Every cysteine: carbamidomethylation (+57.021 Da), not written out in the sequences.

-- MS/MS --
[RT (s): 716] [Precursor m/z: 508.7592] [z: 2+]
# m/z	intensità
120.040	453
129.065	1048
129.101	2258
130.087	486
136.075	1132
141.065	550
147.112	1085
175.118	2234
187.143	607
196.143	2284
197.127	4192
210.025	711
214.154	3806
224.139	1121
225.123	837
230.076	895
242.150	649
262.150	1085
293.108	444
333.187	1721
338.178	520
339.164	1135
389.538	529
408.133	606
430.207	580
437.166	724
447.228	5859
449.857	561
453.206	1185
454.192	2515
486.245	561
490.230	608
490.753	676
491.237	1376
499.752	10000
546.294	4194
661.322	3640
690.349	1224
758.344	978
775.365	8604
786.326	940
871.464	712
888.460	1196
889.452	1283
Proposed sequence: QLNDVNASR
Estimated confidence: high
Formula: C40H69N15O16
Error: -0.8 ppm
Explained intensity: 68%
Neutral mass: 1015.504 Da
Order taken from the database: none
Explained peaks: y1 (175.118) | a2 (214.154) | b2-H2O (224.139) | b2-NH3 (225.123) | int(ND) (230.076) | b2 (242.150) | y2 (262.150) | y3 (333.187) | b3-H2O (338.178) | b3-NH3 (339.164) | y4-NH3 (430.207) | y4 (447.228) | b4-H2O (453.206) | b4-NH3 (454.192) | precursor-H2O++ (499.752) | y5 (546.294) | y6 (661.322) | y7-NH3 (758.344) | y7 (775.365) | y8 (888.460)

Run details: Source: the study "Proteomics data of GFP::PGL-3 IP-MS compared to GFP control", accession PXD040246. The sample was sourced from Caenorhabditis elegans. Experimental condition: material: embryos; treatment: heat stress (26 °C); extract: GFP-Trap immunoprecipitation. Proteins were subjected to digestion with trypsin. Recorded with HCD fragmentation (instrument: Orbitrap Exploris 480).